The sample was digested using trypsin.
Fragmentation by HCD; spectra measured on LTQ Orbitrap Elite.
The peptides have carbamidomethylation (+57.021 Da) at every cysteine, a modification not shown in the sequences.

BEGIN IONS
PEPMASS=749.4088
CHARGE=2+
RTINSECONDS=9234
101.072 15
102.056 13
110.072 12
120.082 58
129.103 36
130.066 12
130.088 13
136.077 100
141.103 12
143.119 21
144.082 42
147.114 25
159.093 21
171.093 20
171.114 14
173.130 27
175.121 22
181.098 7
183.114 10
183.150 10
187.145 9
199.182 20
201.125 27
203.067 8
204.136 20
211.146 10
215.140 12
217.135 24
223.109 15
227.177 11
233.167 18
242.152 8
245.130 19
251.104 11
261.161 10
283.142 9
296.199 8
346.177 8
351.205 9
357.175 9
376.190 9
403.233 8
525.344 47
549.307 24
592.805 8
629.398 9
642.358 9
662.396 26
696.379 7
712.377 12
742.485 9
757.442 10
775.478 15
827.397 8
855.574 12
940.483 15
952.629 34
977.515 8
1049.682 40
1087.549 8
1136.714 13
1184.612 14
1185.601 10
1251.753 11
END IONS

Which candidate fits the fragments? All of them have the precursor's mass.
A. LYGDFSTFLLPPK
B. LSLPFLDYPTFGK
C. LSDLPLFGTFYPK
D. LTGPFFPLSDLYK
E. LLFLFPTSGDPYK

B fits best.

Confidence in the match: 0.99
Fragment matches:
y1	147.11
y2	204.14
y3	351.21
y5	549.31
y6	712.38
y7	827.40
y8	940.48
y9	1087.55
y10	1184.61
y10²⁺	592.81
b2	201.13
y1-H2O	129.10
y1-NH3	130.09
b2-H2O	183.11
b3-H2O	296.20
a2	173.13
int PTF	346.18
int FLD	376.19
imm(F)	120.08
imm(Y)	136.08